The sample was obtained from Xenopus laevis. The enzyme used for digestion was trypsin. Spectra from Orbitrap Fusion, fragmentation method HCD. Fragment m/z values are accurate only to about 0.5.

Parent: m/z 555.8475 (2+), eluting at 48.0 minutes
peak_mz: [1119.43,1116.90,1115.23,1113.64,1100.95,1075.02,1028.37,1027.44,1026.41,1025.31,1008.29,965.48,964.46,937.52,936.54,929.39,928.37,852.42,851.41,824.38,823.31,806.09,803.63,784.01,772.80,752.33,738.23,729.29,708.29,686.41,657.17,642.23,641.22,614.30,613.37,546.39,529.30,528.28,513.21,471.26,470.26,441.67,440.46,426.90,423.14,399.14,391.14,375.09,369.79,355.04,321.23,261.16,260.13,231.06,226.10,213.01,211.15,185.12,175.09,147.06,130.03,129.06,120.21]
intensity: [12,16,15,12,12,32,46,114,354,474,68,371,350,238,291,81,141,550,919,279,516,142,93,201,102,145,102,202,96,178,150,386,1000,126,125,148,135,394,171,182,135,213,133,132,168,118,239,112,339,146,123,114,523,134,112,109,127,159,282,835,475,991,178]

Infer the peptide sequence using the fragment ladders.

The precursor is at m/z 555.8475, its charge is 2+, and its neutral mass is 1109.680 Da.

y-ion ladder, read starting at the C-terminus, from H2O plus a proton (19.018):
y1 147.06: +128.04 = K/Q
y2 260.13: +113.07 = L/I
y4 470.26: +210.13 = a gap that could be L/I + P
Last y ion to whole peptide (MH+): 640.43 = unidentified residues

b series | from N-terminus | start H+ (1.007):
b ion 399.14: +398.13 = unidentified residues
b ion 528.28: +129.14 = E
b ion 641.22: +112.94 = L/I
b ion 738.23: +97.01 = P
b ion 851.41: +113.18 = L/I
b ion 964.46: +113.05 = L/I
Remaining mass between the last b ion and MH+ - H2O: 128.22 = K/Q

So far the sequence reads [398.13 Da]ELPLL(K/Q), with masses in place of the unread parts. Read L as L or I.

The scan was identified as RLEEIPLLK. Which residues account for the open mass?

398.13 = RLE (calculated 398.228)
Its calculated mass is 1109.681 Da, and the precursor gives 1109.680.

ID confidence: 95%
Explained peaks:
m/z 129.06: a1
m/z 147.06: y1
m/z 260.13: y2
m/z 321.23: b5 2+
m/z 369.79: b6 2+
m/z 399.14: b3
m/z 470.26: y4
m/z 528.28: b4
m/z 529.30: b4 iso1
m/z 641.22: b5
m/z 642.23: b5 iso1
m/z 738.23: b6
m/z 851.41: b7
m/z 852.42: b7 iso1
m/z 936.54: y8-H2O or a8
m/z 964.46: b8